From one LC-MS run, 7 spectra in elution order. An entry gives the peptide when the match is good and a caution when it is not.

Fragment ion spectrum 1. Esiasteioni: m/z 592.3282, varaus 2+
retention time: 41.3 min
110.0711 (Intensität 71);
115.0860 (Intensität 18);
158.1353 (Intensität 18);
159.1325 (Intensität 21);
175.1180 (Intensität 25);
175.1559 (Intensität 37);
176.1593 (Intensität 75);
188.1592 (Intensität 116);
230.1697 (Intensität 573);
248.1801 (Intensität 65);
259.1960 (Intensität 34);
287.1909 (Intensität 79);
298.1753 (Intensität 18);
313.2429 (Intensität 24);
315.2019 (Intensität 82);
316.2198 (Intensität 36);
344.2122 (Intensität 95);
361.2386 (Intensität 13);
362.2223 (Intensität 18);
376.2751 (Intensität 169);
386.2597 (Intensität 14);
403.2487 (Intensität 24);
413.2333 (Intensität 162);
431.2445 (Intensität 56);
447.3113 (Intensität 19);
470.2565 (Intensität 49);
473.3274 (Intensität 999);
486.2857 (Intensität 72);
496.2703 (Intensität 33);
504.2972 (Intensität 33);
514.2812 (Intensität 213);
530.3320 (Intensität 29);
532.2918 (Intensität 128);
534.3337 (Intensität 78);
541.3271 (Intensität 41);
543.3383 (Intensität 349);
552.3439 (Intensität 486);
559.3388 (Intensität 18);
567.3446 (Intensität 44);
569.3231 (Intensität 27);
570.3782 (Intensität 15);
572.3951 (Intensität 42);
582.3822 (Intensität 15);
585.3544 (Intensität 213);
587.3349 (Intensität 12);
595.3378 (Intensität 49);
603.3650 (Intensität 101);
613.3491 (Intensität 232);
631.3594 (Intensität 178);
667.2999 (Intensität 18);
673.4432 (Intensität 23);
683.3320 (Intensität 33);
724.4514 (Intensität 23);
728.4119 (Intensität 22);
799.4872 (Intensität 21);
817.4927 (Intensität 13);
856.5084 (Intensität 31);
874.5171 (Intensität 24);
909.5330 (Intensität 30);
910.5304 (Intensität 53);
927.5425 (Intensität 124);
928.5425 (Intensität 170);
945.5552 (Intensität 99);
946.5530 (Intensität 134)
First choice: (tmt)-GGS(ph)TVPK(tmt)
Estimated confidence: 0.75
Could also be: (tmt)-GGST(ph)VPK(tmt) (prob. 0.25)
Same sequence; the site is what is uncertain.
Peak identities for the first candidate: 376.2751 = y1, 473.3274 = y2, 572.3951 = y3, 673.4432 = y4, 287.1909 = b1, 344.2122 = b2, 799.4872 = y6-98, 413.2333 = b3-98, 514.2812 = b4-98, 613.3491 = b5-98, 259.1960 = a1, 316.2198 = a2, 543.3383 = prec-98^2, 298.1753 = int(TVP), 230.1697 = whole tag

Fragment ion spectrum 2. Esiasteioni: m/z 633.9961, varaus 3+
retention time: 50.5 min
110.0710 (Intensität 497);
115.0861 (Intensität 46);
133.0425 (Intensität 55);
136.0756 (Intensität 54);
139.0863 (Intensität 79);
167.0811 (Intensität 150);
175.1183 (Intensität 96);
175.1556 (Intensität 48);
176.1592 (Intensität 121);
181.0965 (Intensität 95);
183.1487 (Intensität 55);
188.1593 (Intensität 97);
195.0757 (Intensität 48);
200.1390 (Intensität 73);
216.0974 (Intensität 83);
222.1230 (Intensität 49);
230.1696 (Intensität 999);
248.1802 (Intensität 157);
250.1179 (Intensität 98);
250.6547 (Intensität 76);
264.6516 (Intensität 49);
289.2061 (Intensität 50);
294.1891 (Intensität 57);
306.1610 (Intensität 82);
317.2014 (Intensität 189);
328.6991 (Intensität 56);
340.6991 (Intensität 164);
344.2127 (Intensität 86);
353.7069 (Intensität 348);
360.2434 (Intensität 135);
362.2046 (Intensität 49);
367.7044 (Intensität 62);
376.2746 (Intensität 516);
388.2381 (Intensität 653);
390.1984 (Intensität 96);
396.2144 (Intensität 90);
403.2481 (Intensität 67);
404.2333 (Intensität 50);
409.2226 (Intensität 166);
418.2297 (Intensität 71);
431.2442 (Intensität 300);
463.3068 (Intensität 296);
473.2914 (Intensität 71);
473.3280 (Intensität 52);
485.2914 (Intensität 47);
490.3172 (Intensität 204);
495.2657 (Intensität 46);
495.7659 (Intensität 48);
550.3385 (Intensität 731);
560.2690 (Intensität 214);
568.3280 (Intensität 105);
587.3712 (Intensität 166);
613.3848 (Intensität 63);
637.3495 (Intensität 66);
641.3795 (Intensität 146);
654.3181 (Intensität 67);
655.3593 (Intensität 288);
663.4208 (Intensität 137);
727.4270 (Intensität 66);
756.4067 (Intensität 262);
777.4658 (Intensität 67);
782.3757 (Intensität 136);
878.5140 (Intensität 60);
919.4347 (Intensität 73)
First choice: (tmt)-SAPTS(ph)PTATNISSK(tmt)
Estimated confidence: 0.75
Could also be: (tmt)-SAPT(ph)SPTATNISSK(tmt) (prob. 0.20)
Same sequence; the site is what is uncertain.
Peak identities for the first candidate: 376.2746 = y1, 463.3068 = y2, 550.3385 = y3, 663.4208 = y4, 777.4658 = y5, 878.5140 = y6, 317.2014 = b1, 388.2381 = b2, 485.2914 = b3, 431.2442 = y6-17^2, 568.3280 = b4-18, 655.3593 = b5-98, 289.2061 = a1, 360.2434 = a2, 230.1696 = whole tag

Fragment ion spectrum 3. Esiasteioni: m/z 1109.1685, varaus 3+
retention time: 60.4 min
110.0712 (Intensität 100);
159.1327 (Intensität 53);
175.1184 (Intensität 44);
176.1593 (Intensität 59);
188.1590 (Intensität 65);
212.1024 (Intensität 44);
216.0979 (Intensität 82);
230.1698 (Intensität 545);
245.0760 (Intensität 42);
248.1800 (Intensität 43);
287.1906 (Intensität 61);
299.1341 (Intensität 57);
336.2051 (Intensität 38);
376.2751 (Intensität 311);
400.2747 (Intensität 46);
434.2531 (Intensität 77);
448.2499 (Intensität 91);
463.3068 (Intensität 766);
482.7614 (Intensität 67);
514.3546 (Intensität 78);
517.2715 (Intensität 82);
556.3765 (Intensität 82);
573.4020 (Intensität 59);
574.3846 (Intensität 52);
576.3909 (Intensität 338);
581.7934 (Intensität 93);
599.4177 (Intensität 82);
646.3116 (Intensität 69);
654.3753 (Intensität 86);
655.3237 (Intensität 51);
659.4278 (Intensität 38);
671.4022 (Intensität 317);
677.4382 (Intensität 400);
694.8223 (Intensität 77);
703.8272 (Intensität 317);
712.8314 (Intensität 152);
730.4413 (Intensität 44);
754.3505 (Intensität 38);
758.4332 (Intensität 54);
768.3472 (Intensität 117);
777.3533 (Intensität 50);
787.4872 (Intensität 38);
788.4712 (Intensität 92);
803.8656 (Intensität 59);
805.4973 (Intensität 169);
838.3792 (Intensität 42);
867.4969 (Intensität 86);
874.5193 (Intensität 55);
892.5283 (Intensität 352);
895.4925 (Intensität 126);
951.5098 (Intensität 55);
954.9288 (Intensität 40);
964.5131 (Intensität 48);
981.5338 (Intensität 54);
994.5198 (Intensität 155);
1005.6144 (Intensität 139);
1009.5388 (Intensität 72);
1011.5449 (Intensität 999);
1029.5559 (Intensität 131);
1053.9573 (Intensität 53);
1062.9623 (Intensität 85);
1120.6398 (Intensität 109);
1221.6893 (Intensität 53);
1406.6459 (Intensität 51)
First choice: (tmt)-GLRDSHS(ph)SEEDEAS(ph)SQTDLSQTISK(tmt)
Estimated confidence: 0.50
Could also be: (tmt)-GLRDSHS(ph)SEEDEASS(ph)QTDLSQTISK(tmt) (prob. 0.45)
Same sequence; the site is what is uncertain.
Peak identities for the first candidate: 376.2751 = y1, 463.3068 = y2, 576.3909 = y3, 677.4382 = y4, 805.4973 = y5, 892.5283 = y6, 1005.6144 = y7, 1120.6398 = y8, 1221.6893 = y9, 287.1906 = b1, 400.2747 = b2, 556.3765 = b3, 671.4022 = b4, 336.2051 = b4^2, 758.4332 = b5, 895.4925 = b6, 448.2499 = b6^2, 659.4278 = y4-18, 787.4872 = y5-18, 788.4712 = y5-17, 874.5193 = y6-18, 654.3753 = b4-17, 964.5131 = b7-98, 482.7614 = b7-98^2, 655.3237 = b10-98^2, 712.8314 = b11-98^2, 777.3533 = b12-98^2, 730.4413 = a5, 867.4969 = a6, 216.0979 = int(SQ), 245.0760 = int(ED), 110.0712 = imm H, 230.1698 = whole tag

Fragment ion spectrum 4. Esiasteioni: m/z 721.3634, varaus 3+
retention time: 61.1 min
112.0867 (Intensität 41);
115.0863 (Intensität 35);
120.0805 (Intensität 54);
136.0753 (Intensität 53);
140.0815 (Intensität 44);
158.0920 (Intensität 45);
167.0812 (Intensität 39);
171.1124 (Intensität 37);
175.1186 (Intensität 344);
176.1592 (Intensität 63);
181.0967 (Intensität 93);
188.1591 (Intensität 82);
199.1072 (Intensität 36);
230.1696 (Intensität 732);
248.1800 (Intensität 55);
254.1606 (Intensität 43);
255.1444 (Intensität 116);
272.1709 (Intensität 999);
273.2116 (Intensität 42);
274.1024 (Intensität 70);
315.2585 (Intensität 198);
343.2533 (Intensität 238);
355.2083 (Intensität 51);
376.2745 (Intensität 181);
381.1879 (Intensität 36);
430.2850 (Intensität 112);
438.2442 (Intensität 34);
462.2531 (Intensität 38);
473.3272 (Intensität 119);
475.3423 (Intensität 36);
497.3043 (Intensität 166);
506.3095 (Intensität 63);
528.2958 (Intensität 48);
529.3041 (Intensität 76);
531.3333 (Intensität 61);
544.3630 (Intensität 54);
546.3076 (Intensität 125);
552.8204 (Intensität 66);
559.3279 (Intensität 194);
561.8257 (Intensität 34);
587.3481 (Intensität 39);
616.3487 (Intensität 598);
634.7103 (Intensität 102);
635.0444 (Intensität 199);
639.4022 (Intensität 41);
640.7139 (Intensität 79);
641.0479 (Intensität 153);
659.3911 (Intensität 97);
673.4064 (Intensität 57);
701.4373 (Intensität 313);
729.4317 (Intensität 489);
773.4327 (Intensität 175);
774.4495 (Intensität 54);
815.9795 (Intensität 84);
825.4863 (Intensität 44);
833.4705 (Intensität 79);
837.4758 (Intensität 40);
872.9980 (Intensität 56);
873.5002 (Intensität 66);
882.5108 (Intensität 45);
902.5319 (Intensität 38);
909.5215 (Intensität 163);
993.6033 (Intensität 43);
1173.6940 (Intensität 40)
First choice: (tmt)-ISEGLPT(ph)PTK(tmt)M(ox)T(ph)PR
Estimated confidence: 0.95
Chemical formula: C82[13C]8H156N20[15N]2O32P2S; Calculated monoisotopic mass: 2161.0661 Da; Error: +1.0 ppm
Peak identities: 175.1186 = y1, 272.1709 = y2, 343.2533 = b1, 430.2850 = b2, 559.3279 = b3, 616.3487 = b4, 729.4317 = b5, 158.0920 = y1-17, 254.1606 = y2-18, 255.1444 = y2-17, 355.2083 = y3-98, 529.3041 = y7-98^2, 909.5215 = b7-98, 315.2585 = a1, 531.3333 = a3, 701.4373 = a5, 171.1124 = int(GL), 181.0967 = int(PT-18), 199.1072 = int(PT), 274.1024 = int(SEG), 112.0867 = imm R-17, 230.1696 = whole tag

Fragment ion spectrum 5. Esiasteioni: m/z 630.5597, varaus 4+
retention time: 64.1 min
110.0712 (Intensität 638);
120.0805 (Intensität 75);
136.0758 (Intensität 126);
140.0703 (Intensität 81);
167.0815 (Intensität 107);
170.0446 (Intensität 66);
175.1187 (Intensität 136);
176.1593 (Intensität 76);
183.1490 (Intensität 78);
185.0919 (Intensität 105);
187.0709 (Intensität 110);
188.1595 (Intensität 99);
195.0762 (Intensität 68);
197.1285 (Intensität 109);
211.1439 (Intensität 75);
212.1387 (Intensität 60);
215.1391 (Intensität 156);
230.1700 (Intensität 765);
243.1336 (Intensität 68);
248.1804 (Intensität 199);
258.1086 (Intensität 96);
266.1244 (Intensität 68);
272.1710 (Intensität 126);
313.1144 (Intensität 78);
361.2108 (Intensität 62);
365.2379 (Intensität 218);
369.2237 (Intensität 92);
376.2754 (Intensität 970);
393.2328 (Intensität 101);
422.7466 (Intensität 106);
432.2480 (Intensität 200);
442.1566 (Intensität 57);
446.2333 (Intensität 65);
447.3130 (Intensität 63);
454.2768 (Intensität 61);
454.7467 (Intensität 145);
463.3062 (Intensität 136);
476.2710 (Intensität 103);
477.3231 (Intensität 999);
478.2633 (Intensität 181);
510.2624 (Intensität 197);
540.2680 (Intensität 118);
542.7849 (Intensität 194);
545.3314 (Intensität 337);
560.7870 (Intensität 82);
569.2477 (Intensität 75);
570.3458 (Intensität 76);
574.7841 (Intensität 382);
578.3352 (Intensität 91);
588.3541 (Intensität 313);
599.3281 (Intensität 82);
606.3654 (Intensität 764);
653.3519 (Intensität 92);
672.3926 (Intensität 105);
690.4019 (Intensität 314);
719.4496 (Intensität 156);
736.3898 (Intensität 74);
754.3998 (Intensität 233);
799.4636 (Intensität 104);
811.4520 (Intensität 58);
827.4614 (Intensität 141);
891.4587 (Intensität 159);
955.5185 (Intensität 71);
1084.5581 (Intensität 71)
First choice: (tmt)-YM(ox)LTHQELAS(ph)DGEIETK(tmt)
Estimated confidence: 0.99
Chemical formula: C100[13C]8H174N23[15N]2O39PS; Calculated monoisotopic mass: 2518.2068 Da; Error: +1.1 ppm
Peak identities: 376.2754 = y1, 477.3231 = y2, 606.3654 = y3, 719.4496 = y4, 393.2328 = b1, 540.2680 = b2, 653.3519 = b3, 754.3998 = b4, 891.4587 = b5, 446.2333 = b5^2, 510.2624 = b6^2, 574.7841 = b7^2, 588.3541 = y3-18, 476.2710 = b2-64, 690.4019 = b4-64, 736.3898 = b4-18, 827.4614 = b5-64, 955.5185 = b6-64, 1084.5581 = b7-64, 365.2379 = a1, 187.0709 = int(GE), 197.1285 = int(LT-18), 215.1391 = int(LT), 243.1336 = int(EL), 258.1086 = int(QE), 266.1244 = int(HQ), 110.0712 = imm H, 136.0758 = imm Y, 230.1700 = whole tag

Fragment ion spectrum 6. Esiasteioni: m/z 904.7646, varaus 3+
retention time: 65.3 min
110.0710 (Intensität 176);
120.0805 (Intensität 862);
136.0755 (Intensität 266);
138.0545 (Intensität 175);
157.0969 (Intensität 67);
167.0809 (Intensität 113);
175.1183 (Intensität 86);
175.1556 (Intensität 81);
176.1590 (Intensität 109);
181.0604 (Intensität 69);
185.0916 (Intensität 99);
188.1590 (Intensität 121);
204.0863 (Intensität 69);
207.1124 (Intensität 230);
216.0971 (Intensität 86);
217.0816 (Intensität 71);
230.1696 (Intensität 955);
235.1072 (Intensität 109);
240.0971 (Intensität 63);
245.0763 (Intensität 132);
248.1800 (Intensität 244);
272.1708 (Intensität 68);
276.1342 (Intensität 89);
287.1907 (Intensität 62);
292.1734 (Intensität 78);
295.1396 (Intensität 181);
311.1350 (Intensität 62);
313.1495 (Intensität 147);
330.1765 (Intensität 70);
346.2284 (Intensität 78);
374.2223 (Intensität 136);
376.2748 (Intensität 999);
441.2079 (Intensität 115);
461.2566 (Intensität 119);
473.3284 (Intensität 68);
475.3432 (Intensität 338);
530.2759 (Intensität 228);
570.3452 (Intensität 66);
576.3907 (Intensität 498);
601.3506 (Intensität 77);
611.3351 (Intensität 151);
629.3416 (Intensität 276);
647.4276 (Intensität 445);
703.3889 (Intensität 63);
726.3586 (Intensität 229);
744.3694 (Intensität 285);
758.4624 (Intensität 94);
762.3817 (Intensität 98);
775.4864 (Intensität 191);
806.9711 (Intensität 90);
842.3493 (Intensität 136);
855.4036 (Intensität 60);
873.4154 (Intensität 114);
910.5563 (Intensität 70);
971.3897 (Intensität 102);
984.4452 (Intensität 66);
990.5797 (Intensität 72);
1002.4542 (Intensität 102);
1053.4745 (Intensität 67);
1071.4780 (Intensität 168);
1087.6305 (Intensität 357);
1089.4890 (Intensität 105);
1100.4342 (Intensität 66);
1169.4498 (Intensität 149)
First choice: (tmt)-GSSS(ph)VDEESFQYPSQQATVK(tmt)
Estimated confidence: 0.95
Could also be: (tmt)-GSS(ph)SVDEESFQYPSQQATVK(tmt) (prob. 0.05)
Same sequence; the site is what is uncertain.
Chemical formula: C108[13C]8H181N26[15N]2O44P; Calculated monoisotopic mass: 2711.2733 Da; Error: -0.5 ppm
Peak identities for the first candidate: 376.2748 = y1, 475.3432 = y2, 576.3907 = y3, 647.4276 = y4, 775.4864 = y5, 990.5797 = y7, 1087.6305 = y8, 287.1907 = b1, 374.2223 = b2, 461.2566 = b3, 842.3493 = b6, 971.3897 = b7, 1100.4342 = b8, 758.4624 = y5-17, 530.2759 = b4-98, 629.3416 = b5-98, 744.3694 = b6-98, 873.4154 = b7-98, 1002.4542 = b8-98, 1089.4890 = b9-98, 1169.4498 = b9-18, 346.2284 = a2, 157.0969 = int(PS-28), 167.0809 = int(PS-18), 185.0916 = int(PS), 207.1124 = int(SF-28), 216.0971 = int(SQ), 217.0816 = int(ES), 235.1072 = int(SF), 245.0763 = int(DE), 276.1342 = int(FQ), 295.1396 = int(PSQ-18), 313.1495 = int(PSQ), 441.2079 = int(PSQQ), 120.0805 = imm F, 136.0755 = imm Y, 230.1696 = whole tag

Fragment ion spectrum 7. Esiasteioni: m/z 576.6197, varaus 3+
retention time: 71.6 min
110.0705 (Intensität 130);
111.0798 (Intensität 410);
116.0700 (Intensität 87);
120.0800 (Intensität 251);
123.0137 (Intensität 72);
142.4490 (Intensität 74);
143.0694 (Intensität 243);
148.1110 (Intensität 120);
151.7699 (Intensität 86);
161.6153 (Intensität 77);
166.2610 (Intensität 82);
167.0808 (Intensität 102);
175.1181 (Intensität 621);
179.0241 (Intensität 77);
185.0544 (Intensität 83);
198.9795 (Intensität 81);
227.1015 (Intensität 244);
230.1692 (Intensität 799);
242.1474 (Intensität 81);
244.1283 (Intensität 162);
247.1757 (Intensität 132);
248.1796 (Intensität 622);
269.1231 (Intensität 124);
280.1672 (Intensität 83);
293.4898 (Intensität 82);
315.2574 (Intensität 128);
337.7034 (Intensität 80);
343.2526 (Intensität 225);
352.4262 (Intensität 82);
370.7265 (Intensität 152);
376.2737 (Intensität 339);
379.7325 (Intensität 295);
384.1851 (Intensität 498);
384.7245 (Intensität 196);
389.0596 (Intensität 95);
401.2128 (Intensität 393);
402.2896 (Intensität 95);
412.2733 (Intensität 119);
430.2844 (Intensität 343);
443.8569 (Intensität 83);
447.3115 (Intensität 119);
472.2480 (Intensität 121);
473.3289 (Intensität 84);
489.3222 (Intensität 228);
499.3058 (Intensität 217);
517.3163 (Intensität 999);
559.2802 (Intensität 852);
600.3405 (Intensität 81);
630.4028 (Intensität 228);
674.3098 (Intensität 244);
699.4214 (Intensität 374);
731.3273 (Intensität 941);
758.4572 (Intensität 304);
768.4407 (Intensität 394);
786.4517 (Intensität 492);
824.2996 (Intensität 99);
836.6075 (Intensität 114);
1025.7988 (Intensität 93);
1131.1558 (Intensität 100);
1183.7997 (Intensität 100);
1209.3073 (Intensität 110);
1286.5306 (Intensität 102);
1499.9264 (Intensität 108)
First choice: (tmt)-LSSLS(ph)SLGDSAPER
Estimated confidence: 0.80
Could also be: (tmt)-LSSLSS(ph)LGDSAPER (prob. 0.20)
Same sequence; the site is what is uncertain.
Peak identities for the first candidate: 175.1181 = y1, 401.2128 = y3, 472.2480 = y4, 559.2802 = y5, 674.3098 = y6, 731.3273 = y7, 343.2526 = b1, 430.2844 = b2, 517.3163 = b3, 630.4028 = b4, 384.1851 = y3-17, 412.2733 = b2-18, 499.3058 = b3-18, 699.4214 = b5-98, 786.4517 = b6-98, 315.2574 = a1, 402.2896 = a2, 489.3222 = a3, 227.1015 = int(PE), 230.1692 = whole tag

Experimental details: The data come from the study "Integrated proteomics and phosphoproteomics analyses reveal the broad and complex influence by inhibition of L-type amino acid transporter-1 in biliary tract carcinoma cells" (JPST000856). The sample analysed here came from Homo sapiens. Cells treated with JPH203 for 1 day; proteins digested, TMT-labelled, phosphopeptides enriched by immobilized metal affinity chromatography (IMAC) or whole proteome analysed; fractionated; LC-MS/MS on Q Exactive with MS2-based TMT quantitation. The sample: strain: KKU-100; material: biliary tract cancer cells; extract: IMAC phosphopeptide enrichment. Digestion enzyme: trypsin. MS/MS acquired on Q Exactive.